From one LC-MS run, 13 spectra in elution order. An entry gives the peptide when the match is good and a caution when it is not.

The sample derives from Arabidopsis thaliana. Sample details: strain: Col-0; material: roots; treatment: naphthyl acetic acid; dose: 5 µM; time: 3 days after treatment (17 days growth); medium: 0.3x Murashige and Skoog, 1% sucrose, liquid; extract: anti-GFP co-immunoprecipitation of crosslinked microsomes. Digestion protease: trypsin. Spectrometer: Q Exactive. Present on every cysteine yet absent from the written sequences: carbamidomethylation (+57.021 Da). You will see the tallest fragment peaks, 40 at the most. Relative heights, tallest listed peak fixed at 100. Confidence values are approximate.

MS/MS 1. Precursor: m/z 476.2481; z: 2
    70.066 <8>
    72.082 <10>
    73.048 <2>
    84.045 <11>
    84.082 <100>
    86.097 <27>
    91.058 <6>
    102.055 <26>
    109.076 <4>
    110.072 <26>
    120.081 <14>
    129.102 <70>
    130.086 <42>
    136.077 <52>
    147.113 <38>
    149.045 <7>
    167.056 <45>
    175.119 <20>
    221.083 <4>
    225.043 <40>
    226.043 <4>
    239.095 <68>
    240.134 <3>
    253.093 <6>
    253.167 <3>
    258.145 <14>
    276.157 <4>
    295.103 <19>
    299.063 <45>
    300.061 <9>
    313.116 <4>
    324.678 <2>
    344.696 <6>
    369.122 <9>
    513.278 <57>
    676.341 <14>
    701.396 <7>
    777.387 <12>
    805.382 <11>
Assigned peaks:
- y1+ +K, 147.113
- y2+ +E, 276.157
- b2+ +KE, 258.145
- b5+ +RDF, 676.341
- b6+ +E, 805.382
- y1-H2O+, 129.102
- y1-NH3+, 130.086
- b2-H2O+, 240.134
- a6+, 777.387
- Imm-E-H2O, 84.045
- Imm-K-NH3, 84.082
- Imm-E, 102.055
- Imm-F, 120.081
Proposed peptides:
#1 KERDFEK (0.55)
#2 IRQDYEK (0.10)
Measured neutral mass: 950.482 Da

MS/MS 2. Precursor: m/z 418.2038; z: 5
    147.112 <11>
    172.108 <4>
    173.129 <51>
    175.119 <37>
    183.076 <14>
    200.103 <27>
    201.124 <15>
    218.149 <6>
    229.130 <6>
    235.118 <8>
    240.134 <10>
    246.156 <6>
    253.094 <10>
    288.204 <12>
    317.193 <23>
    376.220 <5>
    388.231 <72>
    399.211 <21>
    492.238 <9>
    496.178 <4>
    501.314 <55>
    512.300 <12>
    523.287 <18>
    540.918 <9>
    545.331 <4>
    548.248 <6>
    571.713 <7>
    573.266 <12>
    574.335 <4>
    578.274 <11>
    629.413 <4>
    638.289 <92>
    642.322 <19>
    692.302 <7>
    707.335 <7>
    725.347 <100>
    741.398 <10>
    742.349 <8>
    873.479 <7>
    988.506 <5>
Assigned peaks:
- y1+ +R, 175.119
- y2+ +A, 246.156
- y3+ +A, 317.193
- y4+ +A, 388.231
- y5+ +L, 501.314
- y6+ +K, 629.413
- y8+ +DE, 873.479
- y9+ +D, 988.506
- y13++, 742.349
- y14+++ +H, 540.918
- y15+++ +P, 573.266
- y2-NH3+, 229.130
- int(AQ-CO), 172.108
- int(AQ), 200.103
- int(PH), 235.118
- int(HD), 253.094
- int(DDHQ), 496.178
Proposed peptides:
#1 VAQAPHDDHQDDEKLAAAR (0.99)
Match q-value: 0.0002; Protein match: Lysine histidine transporter 1 (LHT1, Q9FKS8); Measured neutral mass: 2085.983 Da

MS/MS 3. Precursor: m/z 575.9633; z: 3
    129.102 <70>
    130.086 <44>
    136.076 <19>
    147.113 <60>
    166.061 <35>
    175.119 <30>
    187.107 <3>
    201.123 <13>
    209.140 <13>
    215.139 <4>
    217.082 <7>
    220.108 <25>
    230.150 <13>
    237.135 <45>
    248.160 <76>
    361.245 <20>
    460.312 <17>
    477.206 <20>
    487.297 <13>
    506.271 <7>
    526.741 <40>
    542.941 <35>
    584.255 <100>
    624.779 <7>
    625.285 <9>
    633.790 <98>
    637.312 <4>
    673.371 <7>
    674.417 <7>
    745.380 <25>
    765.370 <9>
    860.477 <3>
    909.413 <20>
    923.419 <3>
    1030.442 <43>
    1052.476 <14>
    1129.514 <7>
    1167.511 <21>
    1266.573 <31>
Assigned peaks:
- y1+ +K, 147.113
- y2+ +T, 248.160
- y3+ +L, 361.245
- y4+ +V, 460.312
- y8+, 860.477
- y13++, 745.380
- y14+++ +H, 542.941
- b2+ +VH, 237.135
- b6+, 765.370
- b9+ +TGE, 1052.476
- b9++, 526.741
- b11+ +VD, 1266.573
- b11++, 633.790
- y1-H2O+, 129.102
- y1-NH3+, 130.086
- y2-H2O+, 230.150
- b11-H2O++, 624.779
- a2+, 209.140
- int(LT), 215.139
- b11-H2O++ M+1, 625.285
Proposed peptides:
#1 VHERENTGEVDVLTK (0.99)
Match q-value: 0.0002; Protein match: Signal peptidase complex catalytic subunit SEC11 (At1g52600, Q570X6); Measured neutral mass: 1724.868 Da

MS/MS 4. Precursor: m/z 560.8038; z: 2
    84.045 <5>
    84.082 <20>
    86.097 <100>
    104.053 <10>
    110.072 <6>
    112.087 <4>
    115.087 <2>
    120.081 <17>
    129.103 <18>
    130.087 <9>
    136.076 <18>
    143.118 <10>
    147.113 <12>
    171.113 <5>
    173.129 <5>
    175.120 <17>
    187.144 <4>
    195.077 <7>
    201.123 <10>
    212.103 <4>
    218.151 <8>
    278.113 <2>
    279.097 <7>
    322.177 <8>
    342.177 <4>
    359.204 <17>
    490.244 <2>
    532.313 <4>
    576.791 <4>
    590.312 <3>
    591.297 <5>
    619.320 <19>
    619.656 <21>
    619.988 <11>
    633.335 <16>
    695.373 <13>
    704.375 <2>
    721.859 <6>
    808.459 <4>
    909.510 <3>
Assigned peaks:
- y1+ +K, 147.113
- y2+ +A, 218.151
- y5+ +NSL, 532.313
- y6+ +Y, 695.373
- y7+ +L, 808.459
- y8+ +T, 909.510
- b2+ +NP, 212.103
- y1-H2O+, 129.103
- y1-NH3+, 130.087
- y2-NH3+, 201.123
- b2-NH3+, 195.077
- int(YN), 278.113
- Imm-K-NH3, 84.082
- Imm-L/I, 86.097
- Imm-Y, 136.076
Proposed peptides:
#1 NPTLYNSLAK (0.99)
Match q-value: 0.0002; Measured neutral mass: 1119.593 Da

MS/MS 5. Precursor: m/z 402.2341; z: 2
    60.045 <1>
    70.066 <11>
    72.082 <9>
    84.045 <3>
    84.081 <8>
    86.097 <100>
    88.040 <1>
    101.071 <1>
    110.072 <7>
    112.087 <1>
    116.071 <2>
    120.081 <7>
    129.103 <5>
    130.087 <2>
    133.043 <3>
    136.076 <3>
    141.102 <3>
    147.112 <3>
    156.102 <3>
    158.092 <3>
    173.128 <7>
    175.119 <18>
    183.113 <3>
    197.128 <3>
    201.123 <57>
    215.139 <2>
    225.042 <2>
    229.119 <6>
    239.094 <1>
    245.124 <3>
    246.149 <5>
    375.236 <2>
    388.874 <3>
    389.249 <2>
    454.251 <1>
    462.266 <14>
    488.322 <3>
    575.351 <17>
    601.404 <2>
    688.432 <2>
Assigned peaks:
- y1+ +R, 175.119
- y3+ +LS, 375.236
- y4+ +S, 462.266
- y5+ +L, 575.351
- y6+ +I, 688.432
- b2+ +DI, 229.119
- y1-NH3+, 158.092
- y2-NH3+, 245.124
- a1+, 88.040
- a2+, 201.123
- Imm-S, 60.045
- Imm-L/I, 86.097
- Imm-R-NH3, 112.087
Proposed peptides:
#1 DILSLSR (0.99)
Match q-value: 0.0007; Measured neutral mass: 802.454 Da

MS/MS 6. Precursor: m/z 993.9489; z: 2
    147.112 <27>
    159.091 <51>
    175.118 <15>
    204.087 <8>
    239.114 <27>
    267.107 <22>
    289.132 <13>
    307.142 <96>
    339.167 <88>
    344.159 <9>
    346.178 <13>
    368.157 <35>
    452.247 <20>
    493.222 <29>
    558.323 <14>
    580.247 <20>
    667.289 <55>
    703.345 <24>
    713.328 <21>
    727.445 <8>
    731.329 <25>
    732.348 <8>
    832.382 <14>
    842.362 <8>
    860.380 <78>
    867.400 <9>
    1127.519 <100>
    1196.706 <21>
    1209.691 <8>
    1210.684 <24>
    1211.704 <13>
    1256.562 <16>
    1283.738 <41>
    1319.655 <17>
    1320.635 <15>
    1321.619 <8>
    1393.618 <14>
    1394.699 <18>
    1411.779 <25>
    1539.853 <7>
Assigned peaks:
- y1+ +K, 147.112
- y2+ +C, 307.142
- y4+ +SW, 580.247
- y5+ +S, 667.289
- y7+ +TV, 867.400
- y9+ +PY, 1127.519
- y10+ +E, 1256.562
- y11+ +H, 1393.618
- b4+, 493.222
- b6+ +TH, 731.329
- b7+ +E, 860.380
- b11+, 1320.635
- y2-H2O+, 289.132
- b3-H2O+, 346.178
- b6-H2O+, 713.328
- b7-H2O+, 842.362
- a7+, 832.382
- int(TH), 239.114
- int(HE), 267.107
- int(ETH), 368.157
- Imm-W, 159.091
Proposed peptides:
#1 LSYETHEPYTVSSWCK (0.99)
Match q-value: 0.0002; Measured neutral mass: 1985.883 Da

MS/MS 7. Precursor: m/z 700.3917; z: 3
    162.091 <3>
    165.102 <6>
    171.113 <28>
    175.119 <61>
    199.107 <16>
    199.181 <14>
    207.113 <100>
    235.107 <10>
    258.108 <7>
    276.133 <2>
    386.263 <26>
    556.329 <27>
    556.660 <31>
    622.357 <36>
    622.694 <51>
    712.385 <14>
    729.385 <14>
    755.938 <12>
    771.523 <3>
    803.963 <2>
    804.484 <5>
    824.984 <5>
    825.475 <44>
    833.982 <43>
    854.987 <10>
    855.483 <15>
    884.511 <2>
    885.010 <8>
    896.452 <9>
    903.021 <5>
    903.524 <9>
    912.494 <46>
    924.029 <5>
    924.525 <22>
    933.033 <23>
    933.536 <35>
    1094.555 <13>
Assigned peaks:
- y1+ +R, 175.119
- y6+, 771.523
- y6++, 386.263
- y14++, 833.982
- y15++ +T, 884.511
- y16++ +P, 933.033
- y16+++, 622.357
- b2+ +SF, 235.107
- y14-H2O++, 824.984
- y14-NH3++, 825.475
- y16-H2O++, 924.029
- y16-NH3++, 924.525
- b10-H2O+, 1094.555
- a2+, 207.113
- int(PT-CO), 171.113
- int(PT), 199.107
- y16+++ M+1, 622.694
- y16++ M+1, 933.536
Proposed peptides:
#1 SFPTPLERPSTDLTLLRR (0.90)
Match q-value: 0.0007; Measured neutral mass: 2098.153 Da

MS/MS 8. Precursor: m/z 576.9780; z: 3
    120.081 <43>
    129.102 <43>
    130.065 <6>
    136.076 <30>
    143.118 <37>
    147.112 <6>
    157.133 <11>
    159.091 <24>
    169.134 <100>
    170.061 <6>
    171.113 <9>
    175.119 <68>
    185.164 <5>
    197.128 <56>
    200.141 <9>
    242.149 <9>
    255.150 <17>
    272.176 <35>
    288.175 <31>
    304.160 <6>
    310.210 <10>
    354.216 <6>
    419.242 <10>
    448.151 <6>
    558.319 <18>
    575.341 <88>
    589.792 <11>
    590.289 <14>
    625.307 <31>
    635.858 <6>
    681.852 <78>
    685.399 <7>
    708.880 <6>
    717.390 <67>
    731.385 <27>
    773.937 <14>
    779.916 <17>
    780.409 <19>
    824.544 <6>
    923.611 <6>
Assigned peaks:
- y1+ +R, 175.119
- y4+ +PFR, 575.341
- y4++, 288.175
- y10++, 589.792
- y11++ +A, 625.307
- y12++ +L, 681.852
- y13++ +V, 731.385
- y14++ +P, 779.916
- b2+ +AV, 171.113
- y4-NH3+, 558.319
- a2+, 143.118
- int(VP-CO), 169.134
- int(VP), 197.128
- int(LAG), 242.149
- int(PVL), 310.210
- int(CATD), 448.151
- Imm-F, 120.081
- y10++ M+1, 590.289
Proposed peptides:
#1 AVPVLAGVCATDPFRR (0.90)
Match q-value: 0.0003; Measured neutral mass: 1727.912 Da

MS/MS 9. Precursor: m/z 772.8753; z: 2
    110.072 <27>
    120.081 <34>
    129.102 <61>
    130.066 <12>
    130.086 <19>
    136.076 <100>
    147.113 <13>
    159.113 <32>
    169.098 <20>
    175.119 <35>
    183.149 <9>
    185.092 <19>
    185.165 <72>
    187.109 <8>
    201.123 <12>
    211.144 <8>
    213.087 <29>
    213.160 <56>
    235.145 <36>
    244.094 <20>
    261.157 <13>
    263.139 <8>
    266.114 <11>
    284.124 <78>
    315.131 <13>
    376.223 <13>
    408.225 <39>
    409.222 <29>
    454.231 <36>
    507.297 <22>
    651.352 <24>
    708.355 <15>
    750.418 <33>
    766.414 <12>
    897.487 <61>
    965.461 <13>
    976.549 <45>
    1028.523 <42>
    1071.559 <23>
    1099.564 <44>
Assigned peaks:
- y1+ +R, 175.119
- y3+ +AY, 409.222
- y5+ +IE, 651.352
- y6+ +V, 750.418
- y7+ +F, 897.487
- y8+ +M, 1028.523
- y9+ +A, 1099.564
- b2-H2O+, 185.092
- int(NEA), 315.131
- Imm-F, 120.081
- Imm-Y, 136.076
Proposed peptides:
#1 TTNEAMFVIEAYR (0.99)
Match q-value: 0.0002; Measured neutral mass: 1543.736 Da
Probably mixed in: IVYVSTYNVVFGGK/2 at m/z 773.42, with y1+ 147.113, b2+ 213.160, y3+ 261.157, b3+ 376.223, y4+ 408.225, y5+ 507.297, y10+ 1071.559

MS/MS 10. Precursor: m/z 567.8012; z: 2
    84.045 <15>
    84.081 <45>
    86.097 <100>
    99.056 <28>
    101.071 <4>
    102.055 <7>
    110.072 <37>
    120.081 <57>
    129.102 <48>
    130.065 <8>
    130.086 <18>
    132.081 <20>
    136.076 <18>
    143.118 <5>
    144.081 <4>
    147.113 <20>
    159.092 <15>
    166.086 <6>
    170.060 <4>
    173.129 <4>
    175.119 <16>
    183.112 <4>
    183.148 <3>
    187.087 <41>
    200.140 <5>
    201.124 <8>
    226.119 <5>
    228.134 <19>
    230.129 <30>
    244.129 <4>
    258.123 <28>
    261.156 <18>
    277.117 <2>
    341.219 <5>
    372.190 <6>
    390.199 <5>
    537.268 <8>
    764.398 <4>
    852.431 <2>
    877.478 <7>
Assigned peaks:
- y1+ +K, 147.113
- y2+ +N, 261.156
- y3+ +E, 390.199
- y4+ +F, 537.268
- y6+ +NL, 764.398
- y7+ +L, 877.478
- b2+ +AW, 258.123
- y1-H2O+, 129.102
- y1-NH3+, 130.086
- y2-NH3+, 244.129
- y3-H2O+, 372.190
- a2+, 230.129
- int(LN-CO), 200.140
- int(LN), 228.134
- int(FE), 277.117
- int(LNL), 341.219
- Imm-E-H2O, 84.045
- Imm-K-NH3, 84.081
- Imm-L/I, 86.097
- Imm-E, 102.055
- Imm-F, 120.081
- Imm-W, 159.092
Proposed peptides:
#1 AWLNLFENK (0.99)
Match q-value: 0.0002; Measured neutral mass: 1133.588 Da

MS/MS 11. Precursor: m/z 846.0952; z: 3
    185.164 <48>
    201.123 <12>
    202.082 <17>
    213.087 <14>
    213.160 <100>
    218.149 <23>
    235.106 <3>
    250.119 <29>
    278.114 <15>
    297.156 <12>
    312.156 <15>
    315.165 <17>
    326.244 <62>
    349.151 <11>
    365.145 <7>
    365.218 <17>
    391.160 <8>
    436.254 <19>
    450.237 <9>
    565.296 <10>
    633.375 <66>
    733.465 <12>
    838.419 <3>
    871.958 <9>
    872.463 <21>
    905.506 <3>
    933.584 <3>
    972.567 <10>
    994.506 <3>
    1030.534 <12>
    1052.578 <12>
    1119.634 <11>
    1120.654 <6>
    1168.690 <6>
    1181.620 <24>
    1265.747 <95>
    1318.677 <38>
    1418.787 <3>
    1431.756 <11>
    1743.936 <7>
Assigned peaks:
- y2+ +AK, 218.149
- y3+ +F, 365.218
- y4+ +A, 436.254
- y5+ +E, 565.296
- y8+ +LQV, 905.506
- y9+ +F, 1052.578
- y10+ +E, 1181.620
- y11+ +H, 1318.677
- y12+ +L, 1431.756
- y15++ +PDV, 871.958
- y18++ +ASS, 994.506
- b2+ +LS, 201.123
- b3+ +N, 315.165
- b3-H2O+, 297.156
- int(PDV), 312.156
- int(NYA), 349.151
- int(SNY), 365.145
Proposed peptides:
#1 LSNYAASSPDVLHEFLQVEAFAK (0.99)
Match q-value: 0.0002; Measured neutral mass: 2535.264 Da
Probably mixed in: LVLVPPVGLGIVTVADK/2 at m/z 845.53, with b2+ 213.160, b3+ 326.244, y10+ 972.567, y12+ 1168.690, y13+ 1265.747

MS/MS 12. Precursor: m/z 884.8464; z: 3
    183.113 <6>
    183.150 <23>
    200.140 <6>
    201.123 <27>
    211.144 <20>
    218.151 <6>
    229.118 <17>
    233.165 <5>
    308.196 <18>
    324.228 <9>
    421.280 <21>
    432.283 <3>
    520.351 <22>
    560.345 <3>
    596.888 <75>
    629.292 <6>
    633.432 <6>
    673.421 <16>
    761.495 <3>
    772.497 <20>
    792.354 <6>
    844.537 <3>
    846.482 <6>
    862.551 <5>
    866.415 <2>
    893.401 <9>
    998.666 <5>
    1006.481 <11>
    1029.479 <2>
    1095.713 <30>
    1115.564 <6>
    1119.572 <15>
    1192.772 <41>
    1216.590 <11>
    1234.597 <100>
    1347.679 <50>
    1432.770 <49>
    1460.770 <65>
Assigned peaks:
- y2+ +AK, 218.151
- y4+ +TL, 432.283
- y5+ +Q, 560.345
- y6+ +L, 673.421
- y7+ +V, 772.497
- y9+ +II, 998.666
- y10+ +P, 1095.713
- y11+ +P, 1192.772
- y11++, 596.888
- b2+ +EV, 229.118
- b9+, 1119.572
- b10+ +D, 1234.597
- b11+ +I, 1347.679
- b12+ +L, 1460.770
- y2-H2O+, 200.140
- b10-H2O+, 1216.590
- a2+, 201.123
- a12+, 1432.770
- int(LP-CO), 183.150
- int(LP), 211.144
- int(LPP), 308.196
- int(ILP), 324.228
- int(ILPP), 421.280
- int(PPIIV), 520.351
- int(PPIIVL), 633.432
Proposed peptides:
#1 EVLTYIERDDILPPIIVLQTLAK (0.99)
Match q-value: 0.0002; Measured neutral mass: 2651.517 Da

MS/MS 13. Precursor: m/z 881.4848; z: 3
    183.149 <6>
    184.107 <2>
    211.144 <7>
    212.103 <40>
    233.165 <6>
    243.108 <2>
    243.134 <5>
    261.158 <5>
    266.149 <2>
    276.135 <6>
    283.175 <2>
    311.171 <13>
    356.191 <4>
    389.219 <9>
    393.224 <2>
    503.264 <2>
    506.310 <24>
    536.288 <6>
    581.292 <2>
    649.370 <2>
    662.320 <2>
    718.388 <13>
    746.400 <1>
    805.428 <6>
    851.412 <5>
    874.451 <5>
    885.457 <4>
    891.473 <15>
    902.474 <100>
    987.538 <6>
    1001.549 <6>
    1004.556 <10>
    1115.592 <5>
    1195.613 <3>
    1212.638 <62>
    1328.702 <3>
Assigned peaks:
- y3+ +AFR, 393.224
- y4+ +L, 506.310
- y5++ +D, 311.171
- y6+ +P, 718.388
- y7+ +S, 805.428
- y8+ +P, 902.474
- y9+ +V, 1001.549
- y10+ +N, 1115.592
- y11+ +P, 1212.638
- b2+ +IF, 261.158
- b3+ +Q, 389.219
- b4+ +F, 536.288
- b5+ +L, 649.370
- b7+ +NQ, 891.473
- b8+ +I, 1004.556
- y11-NH3+, 1195.613
- b7-NH3+, 874.451
- b8-NH3+, 987.538
- a2+, 233.165
- int(LP-CO), 183.149
- int(PN-CO), 184.107
- int(LP), 211.144
- int(PN), 212.103
- int(NQ), 243.108
- int(IE), 243.134
- int(FQ), 276.135
- int(LNQ), 356.191
- int(QFLN), 503.264
- int(PSPDLA), 581.292
Proposed peptides:
#1 IFQFLNQIIEALPNVPSPDLAFR (0.99)
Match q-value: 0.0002; Measured neutral mass: 2641.433 Da